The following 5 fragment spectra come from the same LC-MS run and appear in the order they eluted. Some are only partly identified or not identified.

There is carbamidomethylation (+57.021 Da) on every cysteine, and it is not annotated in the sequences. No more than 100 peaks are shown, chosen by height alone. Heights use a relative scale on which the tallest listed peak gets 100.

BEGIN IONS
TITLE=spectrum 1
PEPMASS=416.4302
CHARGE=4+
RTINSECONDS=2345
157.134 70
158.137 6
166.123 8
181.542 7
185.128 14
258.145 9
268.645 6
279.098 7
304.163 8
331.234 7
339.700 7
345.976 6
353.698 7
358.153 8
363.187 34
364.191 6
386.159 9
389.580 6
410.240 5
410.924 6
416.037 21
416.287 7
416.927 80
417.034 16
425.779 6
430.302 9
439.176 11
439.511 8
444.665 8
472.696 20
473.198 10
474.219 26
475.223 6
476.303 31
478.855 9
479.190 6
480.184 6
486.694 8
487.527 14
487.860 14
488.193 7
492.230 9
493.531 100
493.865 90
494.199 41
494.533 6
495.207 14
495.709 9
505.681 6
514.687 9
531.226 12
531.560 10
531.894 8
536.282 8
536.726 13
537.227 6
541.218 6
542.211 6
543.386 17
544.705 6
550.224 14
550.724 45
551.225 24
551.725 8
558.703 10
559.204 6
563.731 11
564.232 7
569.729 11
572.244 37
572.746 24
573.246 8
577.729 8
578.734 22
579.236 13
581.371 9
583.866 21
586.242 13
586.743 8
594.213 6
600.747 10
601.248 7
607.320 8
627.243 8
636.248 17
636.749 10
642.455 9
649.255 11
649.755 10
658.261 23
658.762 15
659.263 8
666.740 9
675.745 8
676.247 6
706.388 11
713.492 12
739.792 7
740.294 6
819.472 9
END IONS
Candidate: unidentified

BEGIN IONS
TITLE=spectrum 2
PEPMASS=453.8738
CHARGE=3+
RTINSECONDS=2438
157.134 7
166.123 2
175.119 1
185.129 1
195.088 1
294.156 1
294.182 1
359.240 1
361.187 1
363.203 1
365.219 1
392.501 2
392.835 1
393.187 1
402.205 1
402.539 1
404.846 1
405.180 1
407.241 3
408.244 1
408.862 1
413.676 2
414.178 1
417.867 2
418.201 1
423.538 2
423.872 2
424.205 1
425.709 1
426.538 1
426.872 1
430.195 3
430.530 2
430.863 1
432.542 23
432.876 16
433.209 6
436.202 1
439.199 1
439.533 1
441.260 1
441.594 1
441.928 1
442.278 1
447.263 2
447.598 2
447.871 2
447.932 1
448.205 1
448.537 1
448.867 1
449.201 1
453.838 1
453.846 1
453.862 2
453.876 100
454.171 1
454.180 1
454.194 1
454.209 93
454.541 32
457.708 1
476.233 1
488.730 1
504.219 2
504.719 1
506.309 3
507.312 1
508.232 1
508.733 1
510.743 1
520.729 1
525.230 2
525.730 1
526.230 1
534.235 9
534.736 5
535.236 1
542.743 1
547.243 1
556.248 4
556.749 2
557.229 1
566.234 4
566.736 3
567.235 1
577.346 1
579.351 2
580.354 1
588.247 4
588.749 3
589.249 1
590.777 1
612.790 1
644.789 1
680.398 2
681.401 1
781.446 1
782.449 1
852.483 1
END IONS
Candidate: AICTEAGLM(+15.99)ALR with a calcium ion in place of two protons (+37.947 Da) (unlocalised)
Confidence: about even
Assignments:
157.13 → a2+
175.12 → y1+
185.13 → b2+
359.24 → y3+
392.50 → y10+++
392.84 → y10+++ isotope
425.71 → y8-CH4SO++
430.20 → y11+++
430.53 → y11+++ isotope
430.86 → y11+++ 2nd isotope
432.54 → p-CH4SO+++
432.88 → p-CH4SO+++ isotope
433.21 → p-CH4SO+++ 2nd isotope
442.28 → y4-CH4SO+
447.87 → p-H2O+++
448.21 → p-H2O+++ isotope
448.54 → p-H2O+++ 2nd isotope
448.87 → p-H2O+++ 3rd isotope
453.88 → p+++
457.71 → y8++
476.23 → y9-CH4SO++
508.23 → y9++
508.73 → y9++ isotope
556.25 → y10-CH4SO++
556.75 → y10-CH4SO++ isotope
588.25 → y10++
588.75 → y10++ isotope
589.25 → y10++ 2nd isotope
612.79 → y11-CH4SO++
644.79 → y11++

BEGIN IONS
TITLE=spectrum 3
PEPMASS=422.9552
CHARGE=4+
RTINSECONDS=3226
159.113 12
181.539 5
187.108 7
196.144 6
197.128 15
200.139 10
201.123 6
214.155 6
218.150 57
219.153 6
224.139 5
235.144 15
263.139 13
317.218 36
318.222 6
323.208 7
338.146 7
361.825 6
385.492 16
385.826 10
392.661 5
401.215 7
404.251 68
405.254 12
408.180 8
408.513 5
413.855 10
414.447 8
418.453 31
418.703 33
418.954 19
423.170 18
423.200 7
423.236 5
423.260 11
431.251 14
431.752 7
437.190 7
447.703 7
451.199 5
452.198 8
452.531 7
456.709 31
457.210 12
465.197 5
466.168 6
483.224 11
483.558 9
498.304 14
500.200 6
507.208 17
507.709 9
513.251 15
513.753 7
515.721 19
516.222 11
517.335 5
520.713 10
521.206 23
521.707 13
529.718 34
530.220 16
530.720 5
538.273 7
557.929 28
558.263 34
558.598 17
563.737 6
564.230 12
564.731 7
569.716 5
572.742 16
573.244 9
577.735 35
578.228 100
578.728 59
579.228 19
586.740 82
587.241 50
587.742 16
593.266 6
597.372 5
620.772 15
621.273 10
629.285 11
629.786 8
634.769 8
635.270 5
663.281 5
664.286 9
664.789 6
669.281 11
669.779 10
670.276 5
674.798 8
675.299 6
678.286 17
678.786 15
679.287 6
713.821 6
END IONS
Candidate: QIVYCIGGENLSVAK, carrying a calcium ion in place of two protons (+37.947 Da) at an undetermined site
Confidence: highly likely
Assignments:
159.11 → y3++
200.14 → y2-H2O+
201.12 → y2-NH3+
214.16 → a2+
218.15 → y2+
219.15 → y2+ isotope
224.14 → b2-H2O+
317.22 → y3+
318.22 → y3+ isotope
323.21 → b3-H2O+
404.25 → y4+
405.25 → y4+ isotope
418.45 → p-H2O++++
418.70 → p-NH3++++
418.95 → p-NH3++++ isotope
423.17 → int VYC
447.70 → y9-H2O++
456.71 → y9++
457.21 → y9++ isotope
513.25 → y10++
513.75 → y10++ isotope
517.34 → y5+
593.27 → y11++
674.80 → y12++
675.30 → y12++ isotope

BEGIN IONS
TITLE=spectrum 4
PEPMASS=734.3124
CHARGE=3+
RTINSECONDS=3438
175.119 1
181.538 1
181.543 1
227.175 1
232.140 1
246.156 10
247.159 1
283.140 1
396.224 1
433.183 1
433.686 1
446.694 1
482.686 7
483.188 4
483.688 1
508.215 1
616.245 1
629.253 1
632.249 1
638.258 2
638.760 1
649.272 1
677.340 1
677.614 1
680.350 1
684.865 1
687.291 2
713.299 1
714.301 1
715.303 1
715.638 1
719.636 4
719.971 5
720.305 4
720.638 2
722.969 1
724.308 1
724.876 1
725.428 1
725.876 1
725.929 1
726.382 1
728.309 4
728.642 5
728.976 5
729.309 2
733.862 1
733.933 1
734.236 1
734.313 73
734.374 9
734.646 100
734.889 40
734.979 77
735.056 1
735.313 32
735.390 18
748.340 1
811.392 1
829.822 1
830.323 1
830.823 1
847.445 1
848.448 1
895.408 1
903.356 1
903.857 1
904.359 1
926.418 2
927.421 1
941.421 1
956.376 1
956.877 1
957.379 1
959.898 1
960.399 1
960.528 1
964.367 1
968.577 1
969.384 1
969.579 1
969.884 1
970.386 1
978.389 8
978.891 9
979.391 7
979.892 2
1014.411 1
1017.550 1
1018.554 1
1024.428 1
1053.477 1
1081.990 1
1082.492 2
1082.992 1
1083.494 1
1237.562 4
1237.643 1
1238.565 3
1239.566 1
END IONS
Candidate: GPQLFHMDPSGTFVQCDAR, carrying a calcium ion in place of two protons (+37.947 Da) at an undetermined site
Confidence: highly likely
Assignments:
175.12 → y1+
246.16 → y2+
247.16 → y2+ isotope
283.14 → b3+
396.22 → b4+
482.69 → b8++
483.19 → b8++ isotope
483.69 → b8++ 2nd isotope
632.25 → y5-NH3+
649.27 → y5+
680.35 → b6+
715.30 → y18+++
715.64 → y18+++ isotope
728.31 → p-H2O+++
728.64 → p-H2O+++ isotope
728.98 → p-H2O+++ 2nd isotope
729.31 → p-H2O+++ 3rd isotope
734.31 → p+++
734.65 → p+++ isotope
734.98 → p+++ 2nd isotope
735.31 → p+++ 3rd isotope
748.34 → y6+
811.39 → b7+
829.82 → y14++
830.32 → y14++ isotope
830.82 → y14++ 2nd isotope
895.41 → y7+
903.36 → y15++
903.86 → y15++ isotope
904.36 → y15++ 2nd isotope
959.90 → y16++
960.40 → y16++ isotope
964.37 → b8+
969.38 → b17-H2O++
969.88 → b17-H2O++ isotope
970.39 → b17-H2O++ 2nd isotope
978.39 → b17++
978.89 → b17++ isotope
979.39 → b17++ 2nd isotope
979.89 → b17++ 3rd isotope
1053.48 → y9+
1237.56 → y11+
1238.57 → y11+ isotope
1239.57 → y11+ 2nd isotope

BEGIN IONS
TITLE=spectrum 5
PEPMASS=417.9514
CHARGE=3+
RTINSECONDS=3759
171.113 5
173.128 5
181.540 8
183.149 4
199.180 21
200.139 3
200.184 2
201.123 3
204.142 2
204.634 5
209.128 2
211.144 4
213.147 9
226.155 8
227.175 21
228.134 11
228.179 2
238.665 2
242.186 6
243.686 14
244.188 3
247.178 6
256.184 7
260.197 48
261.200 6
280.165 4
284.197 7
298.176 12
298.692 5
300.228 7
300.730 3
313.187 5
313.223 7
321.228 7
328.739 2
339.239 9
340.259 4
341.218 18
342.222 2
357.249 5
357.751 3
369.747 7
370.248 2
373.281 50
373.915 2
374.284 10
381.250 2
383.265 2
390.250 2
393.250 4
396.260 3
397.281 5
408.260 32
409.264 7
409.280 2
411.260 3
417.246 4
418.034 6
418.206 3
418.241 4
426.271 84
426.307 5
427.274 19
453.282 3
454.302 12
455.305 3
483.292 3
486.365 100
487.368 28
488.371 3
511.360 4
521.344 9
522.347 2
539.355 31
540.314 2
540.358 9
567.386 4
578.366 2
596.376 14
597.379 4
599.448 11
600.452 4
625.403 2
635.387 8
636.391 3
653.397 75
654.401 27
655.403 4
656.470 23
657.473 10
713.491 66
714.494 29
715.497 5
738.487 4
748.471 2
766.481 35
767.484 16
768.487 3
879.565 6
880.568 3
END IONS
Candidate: KPLSIGGIIILK
Confidence: almost certain
Share of listed intensity explained: 89%
Order not shown by the fragments: K1-P2, L11-K12
Assignments:
171.11 → int IG
173.13 → int LS-CO
183.15 → int PL-CO
199.18 → int II-CO
200.18 → int II-CO isotope
201.12 → int LS
204.63 → b4-H2O++
209.13 → b2-NH3+
211.14 → int PL
226.16 → b2+
227.18 → int II
228.13 → int IGG
228.18 → int II isotope
242.19 → y2-H2O+
243.69 → y4++
244.19 → y4++ isotope
260.20 → y2+
261.20 → y2+ isotope
280.17 → int PLS-H2O
284.20 → int GII
298.18 → int PLS
298.69 → b6++
300.23 → y5++
300.73 → y5++ isotope
321.23 → b3-H2O+
328.74 → y6++
339.24 → b3+
340.26 → int III
341.22 → int IGGI
342.22 → int IGGI isotope
357.25 → y7++
357.75 → y7++ isotope
373.28 → y3+
374.28 → y3+ isotope
397.28 → int GIII
408.26 → b4-H2O+
409.26 → b4-H2O+ isotope
411.26 → int PLSI
426.27 → b4+
427.27 → b4+ isotope
486.37 → y4+
487.37 → y4+ isotope
488.37 → y4+ 2nd isotope
511.36 → a5+
521.34 → b5-H2O+
522.35 → b5-H2O+ isotope
539.36 → b5+
540.36 → b5+ isotope
578.37 → b6-H2O+
596.38 → b6+
597.38 → b6+ isotope
599.45 → y5+
600.45 → y5+ isotope
625.40 → a7+
635.39 → b7-H2O+
636.39 → b7-H2O+ isotope
653.40 → b7+
654.40 → b7+ isotope
655.40 → b7+ 2nd isotope
656.47 → y6+
657.47 → y6+ isotope
713.49 → y7+
714.49 → y7+ isotope
715.50 → y7+ 2nd isotope
738.49 → a8+
748.47 → b8-H2O+
766.48 → b8+
767.48 → b8+ isotope
768.49 → b8+ 2nd isotope
879.57 → b9+
880.57 → b9+ isotope

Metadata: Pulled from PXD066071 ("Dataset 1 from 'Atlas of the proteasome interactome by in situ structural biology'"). In terms of species, the sample is from Homo sapiens. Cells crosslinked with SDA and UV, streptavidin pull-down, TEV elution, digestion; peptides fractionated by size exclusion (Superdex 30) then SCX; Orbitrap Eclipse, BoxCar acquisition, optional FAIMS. Experimental condition: treatment: in situ SDA crosslinking with UV; fraction: SEC fraction 9. Proteolytic enzyme: trypsin. Instrument | Orbitrap Eclipse.